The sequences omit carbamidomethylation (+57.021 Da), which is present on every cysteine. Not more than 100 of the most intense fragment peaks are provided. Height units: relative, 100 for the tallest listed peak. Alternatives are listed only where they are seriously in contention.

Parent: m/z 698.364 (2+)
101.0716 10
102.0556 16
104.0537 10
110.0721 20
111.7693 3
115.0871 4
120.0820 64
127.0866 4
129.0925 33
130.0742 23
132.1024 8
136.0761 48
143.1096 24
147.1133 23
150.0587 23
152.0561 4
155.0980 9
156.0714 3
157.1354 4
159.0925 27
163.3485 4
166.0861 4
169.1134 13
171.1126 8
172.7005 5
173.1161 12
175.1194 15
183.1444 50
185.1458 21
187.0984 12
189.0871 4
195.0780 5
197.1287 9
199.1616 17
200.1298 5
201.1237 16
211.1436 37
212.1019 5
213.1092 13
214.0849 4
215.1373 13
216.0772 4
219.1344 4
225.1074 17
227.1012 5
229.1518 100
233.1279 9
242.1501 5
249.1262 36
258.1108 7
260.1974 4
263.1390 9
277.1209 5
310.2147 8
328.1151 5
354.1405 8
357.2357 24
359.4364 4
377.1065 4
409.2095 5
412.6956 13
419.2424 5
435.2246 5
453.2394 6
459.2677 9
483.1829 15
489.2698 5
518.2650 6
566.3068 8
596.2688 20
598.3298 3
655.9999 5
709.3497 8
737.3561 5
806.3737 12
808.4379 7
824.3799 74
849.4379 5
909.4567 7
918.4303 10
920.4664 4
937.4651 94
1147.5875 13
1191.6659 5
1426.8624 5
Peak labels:
147.11	y(1)
260.20	y(2)
737.36	y(5)
824.38	y(6)
412.70	y(6)^2
937.47	y(7)
1147.59	y(9)
249.13	b(2)
459.27	b(4)
806.37	y(6)-H2O
104.05	immonium M
120.08	immonium F
159.09	immonium W
Candidate: TFPIISWMCIK
Estimated confidence: tentative, 45%
Not ruled out: TFPISIWMCIK, speculative, 30%; other, speculative, 25%
The order of two neighbouring residues is in doubt.
Neutral mass: 1394.713 Da

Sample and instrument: Organism(s): Homo sapiens. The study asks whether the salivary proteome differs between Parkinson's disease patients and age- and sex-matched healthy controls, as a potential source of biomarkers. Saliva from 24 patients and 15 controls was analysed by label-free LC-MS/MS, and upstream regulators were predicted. Sample conditions: material: saliva. Proteolytic enzyme: trypsin. Acquisition was done on Q Exactive.